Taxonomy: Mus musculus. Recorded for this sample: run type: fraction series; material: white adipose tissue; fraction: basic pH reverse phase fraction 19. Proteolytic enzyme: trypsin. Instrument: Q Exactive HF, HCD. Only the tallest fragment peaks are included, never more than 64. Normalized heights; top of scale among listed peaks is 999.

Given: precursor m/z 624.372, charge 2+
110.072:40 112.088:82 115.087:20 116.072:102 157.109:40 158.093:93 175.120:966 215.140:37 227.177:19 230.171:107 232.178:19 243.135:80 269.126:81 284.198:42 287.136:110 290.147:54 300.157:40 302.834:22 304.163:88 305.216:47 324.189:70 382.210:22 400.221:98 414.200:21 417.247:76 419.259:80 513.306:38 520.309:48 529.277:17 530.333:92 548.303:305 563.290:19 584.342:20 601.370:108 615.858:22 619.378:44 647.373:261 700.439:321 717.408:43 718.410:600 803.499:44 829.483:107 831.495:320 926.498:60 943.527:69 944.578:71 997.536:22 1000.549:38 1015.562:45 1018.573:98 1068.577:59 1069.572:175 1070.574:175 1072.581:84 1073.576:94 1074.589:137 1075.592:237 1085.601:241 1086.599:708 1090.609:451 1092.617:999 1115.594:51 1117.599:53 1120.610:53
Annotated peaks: 112.088 imm. R-NH3; 157.109 y1-H2O; 158.093 y1-NH3; 175.120 y1; 215.140 int(LE-CO); 227.177 int(LL); 243.135 int(LE); 284.198 int(VAL); 287.136 y2-NH3; 300.157 int(EVA); 304.163 y2; 305.216 intact tag; 400.221 y3-NH3; 417.247 y3; 419.259 b1; 513.306 y4-NH3; 520.309 a2; 530.333 y4; 548.303 b2; 584.342 y5-NH3; 601.370 y5; 615.858 precursor-NH3 2+; 619.378 a3; 647.373 b3; 700.439 y6; 718.410 b4; 803.499 a5; 829.483 y7; 831.495 b5; 944.578 b6
Sequence: [TMTpro]-NEVALLER, near certain
PTMs: a TMTpro tag on the N-terminus
Calculated monoisotopic mass: 1246.7206 Da
Share of listed intensity explained: 49%
Backbone bonds with an ion: 7 of 7
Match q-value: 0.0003
Protein match: Cation-dependent mannose-6-phosphate receptor (M6pr, P24668)
Location: 45-52
Order taken from the database: none